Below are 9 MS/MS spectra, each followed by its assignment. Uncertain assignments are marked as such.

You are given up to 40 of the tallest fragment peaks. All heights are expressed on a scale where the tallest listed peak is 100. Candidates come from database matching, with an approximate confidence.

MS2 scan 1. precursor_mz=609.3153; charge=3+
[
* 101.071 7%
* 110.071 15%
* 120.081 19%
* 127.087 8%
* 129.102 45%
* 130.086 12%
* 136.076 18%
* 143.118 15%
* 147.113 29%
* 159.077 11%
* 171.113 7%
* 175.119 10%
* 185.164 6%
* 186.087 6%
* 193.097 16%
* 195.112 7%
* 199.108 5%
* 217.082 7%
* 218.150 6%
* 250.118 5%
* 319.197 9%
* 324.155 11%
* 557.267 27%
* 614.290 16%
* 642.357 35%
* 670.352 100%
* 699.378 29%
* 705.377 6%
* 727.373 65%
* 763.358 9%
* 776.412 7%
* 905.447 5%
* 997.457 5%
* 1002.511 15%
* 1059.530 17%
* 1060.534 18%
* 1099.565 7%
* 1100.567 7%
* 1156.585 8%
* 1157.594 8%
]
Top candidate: (carb)-EREVGIPPEQSLETAK (confidence 99%)
PTMs: carbamylation on the N-terminus
Formula: C77H128N22O29
Error: +1.3 ppm
Explained intensity: 45%
Cleavages seen: 8 of 15
Stretches of unproven order: E1-V4, P8-E9, Q10-E13
Fragment matches: 147.113 is y1, 218.150 is y2, 319.197 is y3, 776.412 is y7, 1002.511 is y9, 1099.565 is y10, 557.267 is b4, 614.290 is b5, 727.373 is b6, 129.102 is y1-H2O, 130.086 is y1-NH3, 699.378 is a6, 324.155 is internal-PPE, 101.071 is immonium Q, 1100.567 is y10 iso1

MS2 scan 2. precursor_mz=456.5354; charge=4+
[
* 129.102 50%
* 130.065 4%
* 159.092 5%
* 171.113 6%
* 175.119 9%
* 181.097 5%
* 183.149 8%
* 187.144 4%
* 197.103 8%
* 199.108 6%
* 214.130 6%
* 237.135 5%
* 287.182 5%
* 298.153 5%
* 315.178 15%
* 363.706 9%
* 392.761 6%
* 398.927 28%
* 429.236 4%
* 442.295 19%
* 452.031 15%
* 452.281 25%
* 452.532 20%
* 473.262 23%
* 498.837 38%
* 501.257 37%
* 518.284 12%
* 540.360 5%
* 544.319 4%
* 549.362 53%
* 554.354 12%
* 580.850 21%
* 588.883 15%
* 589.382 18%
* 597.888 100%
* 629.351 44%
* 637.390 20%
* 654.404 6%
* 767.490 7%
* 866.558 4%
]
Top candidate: GRTWKPTLVILRINR (confidence 99%)
PTMs: none
Formula: C83H143N27O19
Error: +3.9 ppm
Explained intensity: 79%
Cleavages seen: 9 of 14
Stretches of unproven order: G1-R2, I10-N14
Fragment matches: 175.119 is y1, 392.761 is y6++, 442.295 is y7++, 498.837 is y8++, 549.362 is y9++, 597.888 is y10++, 398.927 is y10+++, 214.130 is b2, 315.178 is b3, 501.257 is b4, 629.351 is b5, 363.706 is b6++, 654.404 is y5-NH3, 767.490 is y6-NH3, 866.558 is y7-NH3, 540.360 is y9-H2O++, 588.883 is y10-H2O++, 197.103 is b2-NH3, 298.153 is b3-NH3, 287.182 is a3, 473.262 is a4, 452.031 is parent-H2O++++, 452.281 is parent-NH3++++, 171.113 is internal-PT-CO, 181.097 is internal-PT-H2O, 199.108 is internal-PT, 159.092 is immonium W, 452.532 is parent-NH3++++ iso1, 589.382 is y10-H2O++ iso1

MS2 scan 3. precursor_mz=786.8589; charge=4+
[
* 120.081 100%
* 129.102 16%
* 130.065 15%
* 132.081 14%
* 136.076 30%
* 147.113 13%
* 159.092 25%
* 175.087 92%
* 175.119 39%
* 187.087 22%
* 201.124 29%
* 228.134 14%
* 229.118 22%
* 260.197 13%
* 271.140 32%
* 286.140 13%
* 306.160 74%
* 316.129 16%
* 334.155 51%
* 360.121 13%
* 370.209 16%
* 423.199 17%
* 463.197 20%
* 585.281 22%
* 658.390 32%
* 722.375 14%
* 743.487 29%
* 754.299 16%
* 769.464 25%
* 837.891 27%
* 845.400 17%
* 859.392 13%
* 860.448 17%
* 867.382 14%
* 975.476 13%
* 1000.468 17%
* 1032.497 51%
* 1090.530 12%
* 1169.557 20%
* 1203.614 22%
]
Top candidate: (ac)-FWEVISDEHGIDPTGSYHGDSDLQLER (confidence 90%)
PTMs: acetylation on the N-terminus
Formula: C138H198N36O49
Error: -1.4 ppm
Explained intensity: 40%
Cleavages seen: 8 of 26
Stretches of unproven order: F1-D12, P13-Y17, S21-D22, Q24-E26
Fragment matches: 175.119 is y1, 658.390 is y5, 860.448 is y7, 975.476 is y8, 1032.497 is y9, 1169.557 is y10, 585.281 is y10++, 837.891 is y15++, 867.382 is b23+++, 286.140 is internal-GID, 423.199 is internal-HGID, 120.081 is immonium F, 136.076 is immonium Y, 159.092 is immonium W

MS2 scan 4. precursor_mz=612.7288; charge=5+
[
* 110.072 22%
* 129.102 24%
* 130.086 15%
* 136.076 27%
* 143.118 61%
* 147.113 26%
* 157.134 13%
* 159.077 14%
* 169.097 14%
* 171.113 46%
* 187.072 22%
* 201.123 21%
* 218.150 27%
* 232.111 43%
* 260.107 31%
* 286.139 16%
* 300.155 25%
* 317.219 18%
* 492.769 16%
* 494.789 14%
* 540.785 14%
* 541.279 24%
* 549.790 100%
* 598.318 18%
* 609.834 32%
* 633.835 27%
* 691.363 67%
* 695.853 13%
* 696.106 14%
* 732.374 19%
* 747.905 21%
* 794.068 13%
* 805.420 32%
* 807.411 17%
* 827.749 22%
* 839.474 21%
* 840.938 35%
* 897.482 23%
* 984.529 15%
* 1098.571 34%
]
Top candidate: C(cam)VILRNIDNPALADIYTEHAHQVVVAK (confidence 99%)
PTMs: carbamidomethylation on C1
Formula: C135H219N39O40S
Error: +1.8 ppm
Explained intensity: 86%
Cleavages seen: 14 of 26
Stretches of unproven order: C1-V2, I3-D8, T17-E18, H19-V24
Fragment matches: 147.113 is y1, 218.150 is y2, 317.219 is y3, 494.789 is y9++, 609.834 is y11++, 691.363 is y12++, 747.905 is y13++, 805.420 is y14++, 840.938 is y15++, 897.482 is y16++, 260.107 is b2, 984.529 is b8, 492.769 is b8++, 1098.571 is b9, 549.790 is b9++, 598.318 is b10++, 633.835 is b11++, 129.102 is y1-H2O, 130.086 is y1-NH3, 201.123 is y2-NH3, 540.785 is b9-H2O++, 541.279 is b9-NH3++, 232.111 is a2, 143.118 is internal-VA-CO, 159.077 is internal-AD-CO, 169.097 is internal-PA, 171.113 is internal-VA, 187.072 is internal-AD, 300.155 is internal-LAD, 110.072 is immonium H, 136.076 is immonium Y

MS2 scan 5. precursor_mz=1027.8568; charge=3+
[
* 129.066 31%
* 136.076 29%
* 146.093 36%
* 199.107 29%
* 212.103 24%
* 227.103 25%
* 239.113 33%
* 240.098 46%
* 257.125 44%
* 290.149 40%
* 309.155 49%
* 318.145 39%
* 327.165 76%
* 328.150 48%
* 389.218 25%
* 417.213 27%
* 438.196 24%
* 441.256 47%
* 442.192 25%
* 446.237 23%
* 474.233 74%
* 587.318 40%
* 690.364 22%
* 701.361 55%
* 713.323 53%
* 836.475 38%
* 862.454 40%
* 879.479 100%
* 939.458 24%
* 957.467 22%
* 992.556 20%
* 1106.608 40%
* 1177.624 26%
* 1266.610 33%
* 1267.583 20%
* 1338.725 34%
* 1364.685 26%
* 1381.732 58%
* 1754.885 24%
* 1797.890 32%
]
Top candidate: QQPTQFINPETPGYVGFANLPN(deam)QVHRK (confidence 35%) or QQPTQFINPETPGYVGFANLPNQ(deam)VHRK (confidence 30%) or QQPTQFINPETPGYVGFANLPNQVHR(cit)K (confidence 25%)
Fragment matches (best match): 879.479 is y7, 992.556 is y8, 1106.608 is y9, 1177.624 is y10, 1381.732 is y12, 1364.685 is y24++, 257.125 is b2, 957.467 is b8, 862.454 is y7-NH3, 239.113 is b2-H2O, 240.098 is b2-NH3, 438.196 is b4-NH3, 713.323 is b6-NH3, 939.458 is b8-H2O, 1266.610 is b11-H2O, 1267.583 is b11-NH3, 199.107 is internal-PT, 212.103 is internal-NP, 227.103 is internal-PE, 309.155 is internal-QPT-H2O, 318.145 is internal-PGY, 327.165 is internal-QPT, 328.150 is internal-PET, 389.218 is internal-QFI, 417.213 is internal-PGYV, 442.192 is internal-NPET, 446.237 is internal-FANL, 474.233 is internal-PTQF, 587.318 is internal-PTQFI, 701.361 is internal-PTQFIN, 136.076 is immonium Y

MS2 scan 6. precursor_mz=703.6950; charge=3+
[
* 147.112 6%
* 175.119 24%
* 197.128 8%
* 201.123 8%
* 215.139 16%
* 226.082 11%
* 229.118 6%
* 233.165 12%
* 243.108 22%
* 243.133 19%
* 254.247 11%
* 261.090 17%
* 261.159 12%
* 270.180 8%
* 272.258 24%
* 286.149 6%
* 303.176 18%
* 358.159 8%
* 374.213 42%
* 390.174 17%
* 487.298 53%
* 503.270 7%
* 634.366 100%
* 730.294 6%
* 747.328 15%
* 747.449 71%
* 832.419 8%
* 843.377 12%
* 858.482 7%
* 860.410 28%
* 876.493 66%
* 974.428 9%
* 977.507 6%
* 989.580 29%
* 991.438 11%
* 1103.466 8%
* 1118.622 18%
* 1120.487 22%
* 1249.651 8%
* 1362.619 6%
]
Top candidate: NQFLDELMELEIFLAQR (confidence 99%)
PTMs: none
Formula: C95H149N23O29S
Error: +0.9 ppm
Explained intensity: 91%
Cleavages seen: 13 of 16
Stretches of unproven order: N1-Q2, L4-E6
Fragment matches: 175.119 is y1, 303.176 is y2, 374.213 is y3, 487.298 is y4, 634.366 is y5, 747.449 is y6, 876.493 is y7, 989.580 is y8, 1118.622 is y9, 1249.651 is y10, 243.108 is b2, 390.174 is b3, 747.328 is b6, 860.410 is b7, 991.438 is b8, 1120.487 is b9, 1362.619 is b11, 286.149 is y2-NH3, 858.482 is y7-H2O, 226.082 is b2-NH3, 730.294 is b6-NH3, 843.377 is b7-NH3, 974.428 is b8-NH3, 1103.466 is b9-NH3, 832.419 is a7, 201.123 is internal-LD-CO, 215.139 is internal-EL-CO, 229.118 is internal-LD, 233.165 is internal-FL-CO, 243.133 is internal-EL, 261.090 is internal-ME, 261.159 is internal-FL, 358.159 is internal-LDE

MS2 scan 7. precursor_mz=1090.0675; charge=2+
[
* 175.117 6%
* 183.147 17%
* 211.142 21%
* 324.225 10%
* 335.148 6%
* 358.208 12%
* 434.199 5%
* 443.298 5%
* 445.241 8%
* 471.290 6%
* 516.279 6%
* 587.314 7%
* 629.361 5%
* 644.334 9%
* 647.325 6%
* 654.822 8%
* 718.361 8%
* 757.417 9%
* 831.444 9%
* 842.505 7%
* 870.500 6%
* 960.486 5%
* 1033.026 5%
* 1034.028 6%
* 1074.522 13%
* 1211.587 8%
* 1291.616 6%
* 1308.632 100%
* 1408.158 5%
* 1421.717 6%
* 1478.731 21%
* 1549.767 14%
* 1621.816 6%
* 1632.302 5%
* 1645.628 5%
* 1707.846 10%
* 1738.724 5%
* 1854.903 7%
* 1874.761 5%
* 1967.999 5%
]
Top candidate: IPIFSAAGLPHNEIAAQIC(cam)R as its M+1 isotope (confidence 90%)
PTMs: carbamidomethylation on C19
Formula: C97H156N28O27S
Explained intensity: 88%
Cleavages seen: 16 of 19
Stretches of unproven order: S5-A6, A16-I18
Fragment matches: 175.117 is y1, 335.148 is y2, 647.325 is y5, 718.361 is y6, 831.444 is y7, 960.486 is y8, 1074.522 is y9, 1211.587 is y10, 1308.632 is y11, 654.822 is y11++, 1421.717 is y12, 1478.731 is y13, 1549.767 is y14, 1707.846 is y16, 1854.903 is y17, 1967.999 is y18, 1033.026 is y19++, 211.142 is b2, 324.225 is b3, 471.290 is b4, 629.361 is b6, 757.417 is b8, 870.500 is b9, 1291.616 is y11-NH3, 183.147 is a2, 443.298 is a4, 842.505 is a9, 358.208 is internal-PIF, 445.241 is internal-PIFS, 516.279 is internal-PIFSA, 587.314 is internal-PIFSAA

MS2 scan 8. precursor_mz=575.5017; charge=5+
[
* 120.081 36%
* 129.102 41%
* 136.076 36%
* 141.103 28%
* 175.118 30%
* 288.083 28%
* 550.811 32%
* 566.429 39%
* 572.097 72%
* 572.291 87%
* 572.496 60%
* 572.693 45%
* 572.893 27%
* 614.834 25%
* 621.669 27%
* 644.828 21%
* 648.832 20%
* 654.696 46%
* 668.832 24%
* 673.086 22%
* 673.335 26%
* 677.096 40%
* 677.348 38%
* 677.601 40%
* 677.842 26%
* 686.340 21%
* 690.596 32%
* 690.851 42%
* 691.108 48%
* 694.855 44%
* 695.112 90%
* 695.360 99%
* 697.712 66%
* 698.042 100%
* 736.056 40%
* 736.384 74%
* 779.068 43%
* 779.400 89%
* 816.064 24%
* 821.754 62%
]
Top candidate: PANKQEDEVMRAYLQQLRQETGLR (confidence 90%)
PTMs: none
Formula: C121H201N39O40S
Error: +3.7 ppm
Explained intensity: 44%
Cleavages seen: 9 of 23
Stretches of unproven order: P1-K4, M10-L14, Q16-L23
Fragment matches: 175.118 is y1, 550.811 is y9++, 614.834 is y10++, 621.669 is y15+++, 654.696 is y16+++, 697.712 is y17+++, 736.056 is y18+++, 779.068 is y19+++, 821.754 is y20+++, 686.340 is y6-NH3, 141.103 is a2, 572.097 is parent-NH3^5, 136.076 is immonium Y, 698.042 is y17+++ iso1, 736.384 is y18+++ iso1, 779.400 is y19+++ iso1

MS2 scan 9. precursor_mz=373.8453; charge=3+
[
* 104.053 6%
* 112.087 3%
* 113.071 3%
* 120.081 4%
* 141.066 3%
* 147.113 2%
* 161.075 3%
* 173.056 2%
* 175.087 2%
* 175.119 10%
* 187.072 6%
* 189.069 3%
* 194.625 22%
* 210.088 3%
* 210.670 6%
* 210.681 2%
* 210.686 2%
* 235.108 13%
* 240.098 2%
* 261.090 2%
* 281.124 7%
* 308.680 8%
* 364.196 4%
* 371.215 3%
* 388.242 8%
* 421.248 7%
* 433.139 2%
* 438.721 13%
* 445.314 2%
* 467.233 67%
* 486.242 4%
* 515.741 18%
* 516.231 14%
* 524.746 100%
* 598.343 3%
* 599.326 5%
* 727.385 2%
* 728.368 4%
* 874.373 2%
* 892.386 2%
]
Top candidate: AN(deam)GMELDGRR (confidence 99%)
PTMs: deamidation on N2
Formula: C43H74N16O17S
Error: +0.2 ppm
Explained intensity: 83%
Cleavages seen: 6 of 9
Stretches of unproven order: M4-E5, L6-D7, G8-R9
Fragment matches: 175.119 is y1, 388.242 is y3, 194.625 is y3++, 308.680 is y5++, 438.721 is y7++, 467.233 is y8++, 524.746 is y9++, 187.072 is b2, 371.215 is y3-NH3, 486.242 is y4-NH3, 598.343 is y5-H2O, 599.326 is y5-NH3, 727.385 is y6-H2O, 728.368 is y6-NH3, 364.196 is y6-H2O++, 515.741 is y9-H2O++, 516.231 is y9-NH3++, 161.075 is internal-GM-CO, 173.056 is internal-N(deam)G, 189.069 is internal-GM, 261.090 is internal-ME, 433.139 is internal-N(deam)GME, 104.053 is immonium M, 112.087 is immonium R-NH3

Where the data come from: Species of origin: Homo sapiens. Digestion: trypsin. Acquired with HCD fragmentation.